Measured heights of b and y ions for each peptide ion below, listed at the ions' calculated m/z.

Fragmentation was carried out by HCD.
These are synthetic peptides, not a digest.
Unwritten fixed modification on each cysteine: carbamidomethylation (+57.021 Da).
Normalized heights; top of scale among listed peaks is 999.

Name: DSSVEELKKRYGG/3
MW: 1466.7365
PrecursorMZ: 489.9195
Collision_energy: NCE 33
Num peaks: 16
203.066 220 b2
296.124 20 y3
354.711 40 y6 2+
411.253 130 y7 2+
452.225 100 y4
475.775 140 y8 2+
540.296 599 y9 2+
580.320 180 y5
589.830 529 y10 2+
633.346 999 y11 2+
668.349 20 b11 2+
676.862 120 y12 2+
708.415 110 y6
821.499 60 y7
950.542 40 y8
1079.584 40 y9

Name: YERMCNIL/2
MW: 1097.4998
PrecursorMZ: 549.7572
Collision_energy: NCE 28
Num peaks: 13
132.102 150 y1
245.186 70 y2
293.113 30 b2
370.646 40 b5 2+
427.668 200 b6 2+
449.214 30 b3
484.210 70 b7 2+
580.255 40 b4
740.285 150 b5
806.401 50 y6
854.328 999 b6
935.444 20 y7
967.412 210 b7

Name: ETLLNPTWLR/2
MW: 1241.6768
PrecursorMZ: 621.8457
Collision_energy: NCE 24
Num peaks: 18
175.119 40 y1
231.098 80 b2
288.203 50 y2
336.695 20 y5 2+
344.182 200 b3
393.716 50 y6 2+
450.259 20 y7 2+
457.266 80 b4
474.282 40 y3
506.801 50 y8 2+
557.324 10 y9 2+
571.309 80 b5
575.330 30 y4
672.383 999 y5
769.409 20 b7
786.426 649 y6
899.510 230 y7
1012.594 90 y8

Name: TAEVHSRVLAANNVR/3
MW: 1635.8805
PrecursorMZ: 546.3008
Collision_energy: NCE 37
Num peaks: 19
173.092 470 b2
175.119 170 y1
302.135 230 b3
388.230 40 y3
391.201 90 b7 2+
440.735 50 b8 2+
502.273 80 y4
506.804 60 y9 2+
532.796 10 b10 2+
538.262 10 b5
550.320 430 y10 2+
573.310 140 y5
618.850 929 y11 2+
644.347 250 y6
668.384 719 y12 2+
732.905 999 y13 2+
757.432 150 y7
768.424 330 y14 2+
856.500 100 y8

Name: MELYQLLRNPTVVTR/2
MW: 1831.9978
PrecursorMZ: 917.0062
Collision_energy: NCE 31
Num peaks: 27
175.119 500 y1
261.090 340 b2
276.167 90 y2
374.174 330 b3
375.235 100 y3
474.303 30 y4
528.320 20 y9 2+
537.238 70 b4
581.308 40 b9 2+
584.862 50 y10 2+
648.891 40 y11 2+
665.296 70 b5
672.404 290 y6
680.358 90 b11 2+
729.892 20 b12 2+
730.423 50 y12 2+
778.380 80 b6
779.427 20 b13 2+
786.447 250 y7
786.965 999 y13 2+
891.464 50 b7
1047.566 140 b8
1161.609 140 b9
1359.709 40 b11
1458.777 90 b12
1557.846 50 b13
1658.893 80 b14

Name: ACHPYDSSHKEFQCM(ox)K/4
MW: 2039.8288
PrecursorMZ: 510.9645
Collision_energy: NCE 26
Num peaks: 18
232.075 278 b2
369.134 444 b3
372.642 111 b6 2+
375.172 111 y8 3+
433.194 389 y10 3+
454.179 111 y3
558.241 999 y13 3+
562.255 278 y8 2+
603.928 943 y14 3+
605.771 166 y9 2+
649.287 222 y10 2+
657.271 555 y15 3+
706.800 222 y11 2+
729.306 55 y5
744.277 166 b6
788.332 111 y12 2+
836.858 333 y13 2+
858.348 111 y6

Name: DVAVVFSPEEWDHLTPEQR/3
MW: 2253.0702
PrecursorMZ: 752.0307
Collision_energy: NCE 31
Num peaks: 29
175.119 70 y1
215.103 689 b2
286.140 999 b3
303.178 200 y2
385.208 390 b4
440.735 20 y7 2+
484.277 60 b5
498.249 20 y8 2+
529.273 470 y4
591.289 40 y9 2+
630.321 280 y5
655.810 80 y10 2+
720.331 40 y11 2+
743.405 160 y6
768.857 599 y12 2+
812.374 390 y13 2+
812.886 360 b14 2+
880.464 240 y7
885.908 340 y14 2+
935.442 250 y15 2+
984.976 50 y16 2+
995.490 160 y8
1020.495 40 y17 2+
1181.570 120 y9
1310.612 50 y10
1439.655 30 y11
1536.708 100 y12
1623.740 30 y13
1624.764 30 b14

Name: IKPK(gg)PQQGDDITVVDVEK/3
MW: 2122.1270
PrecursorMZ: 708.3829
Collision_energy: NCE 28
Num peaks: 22
147.113 130 y1
242.186 260 b2
276.155 60 y2
375.224 60 y3
490.251 140 y4
496.288 80 b8 2+
581.377 80 b4
589.319 180 y5
611.315 70 b10 2+
659.330 70 y12 2+
667.857 80 b11 2+
688.388 160 y6
771.886 210 y14 2+
789.435 549 y7
892.955 60 y15 2+
902.519 120 y8
941.481 999 y16 2+
1017.546 120 y9
1132.573 120 y10
1189.595 190 y11
1221.622 90 b10
1542.765 130 y14

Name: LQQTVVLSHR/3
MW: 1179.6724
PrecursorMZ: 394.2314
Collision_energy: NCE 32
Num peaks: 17
156.593 30 y2 2+
175.119 390 y1
200.109 50 y3 2+
242.150 270 b2
256.651 80 y4 2+
306.185 70 y5 2+
312.178 160 y2
355.719 20 y6 2+
370.208 80 b3
399.210 909 y3
406.243 20 y7 2+
471.256 100 b4
512.294 999 y4
570.325 30 b5
611.362 599 y5
710.431 160 y6
811.478 110 y7

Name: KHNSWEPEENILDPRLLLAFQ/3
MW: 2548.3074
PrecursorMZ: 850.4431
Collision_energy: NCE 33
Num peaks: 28
147.076 999 y1
266.161 90 b2
294.145 500 y2
365.182 30 y3
380.204 40 b3
440.209 30 b7 2+
467.236 30 b4
504.730 50 b8 2+
569.252 80 b9 2+
626.273 210 b10 2+
653.315 60 b5
682.815 80 b11 2+
739.357 20 b12 2+
782.358 250 b6
796.871 20 b13 2+
923.448 10 b15 2+
957.588 450 y8
979.990 10 b16 2+
1008.453 40 b8
1036.532 40 b17 2+
1072.615 40 y9
1093.074 60 b18 2+
1128.592 120 b19 2+
1137.496 30 b9
1185.699 50 y10
1202.126 50 b20 2+
1251.539 40 b10
1592.734 10 b13

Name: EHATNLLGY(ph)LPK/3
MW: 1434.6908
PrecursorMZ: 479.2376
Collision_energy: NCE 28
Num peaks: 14
147.113 30 y1
244.166 330 y2
267.109 60 b2
277.122 10 b5 2+
333.664 20 b6 2+
338.146 40 b3
357.250 60 y3
385.696 40 y6 2+
439.194 20 b4
553.237 260 b5
600.279 40 y4
657.301 999 y5
666.321 470 b6
770.385 200 y6

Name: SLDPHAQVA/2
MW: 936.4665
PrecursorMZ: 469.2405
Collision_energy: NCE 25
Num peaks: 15
189.123 160 y2
201.123 629 b2
316.150 250 b3
375.182 190 b7 2+
388.219 10 y4
424.717 110 b8 2+
425.725 40 y8 2+
525.278 230 y5
550.262 40 b5
621.299 60 b6
622.331 999 y6
737.358 869 y7
749.358 509 b7
848.426 170 b8
850.442 20 y8

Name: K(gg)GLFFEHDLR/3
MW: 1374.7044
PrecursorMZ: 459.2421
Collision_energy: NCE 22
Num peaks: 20
270.648 470 y4 2+
288.203 999 y2
300.167 60 b2
335.169 100 y5 2+
403.230 260 y3
408.704 200 y6 2+
413.251 160 b3
418.719 50 b6 2+
482.238 320 y7 2+
487.248 220 b7 2+
538.780 360 y8 2+
540.289 420 y4
544.762 819 b8 2+
560.319 280 b4
567.291 629 y9 2+
669.331 220 y5
707.388 180 b5
816.400 110 y6
836.430 190 b6
963.468 40 y7

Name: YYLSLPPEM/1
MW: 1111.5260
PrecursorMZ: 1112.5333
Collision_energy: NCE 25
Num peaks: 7
327.134 20 b2
376.154 40 y3
440.218 20 b3
473.206 999 y4
527.250 20 b4
586.291 40 y5
640.334 20 b5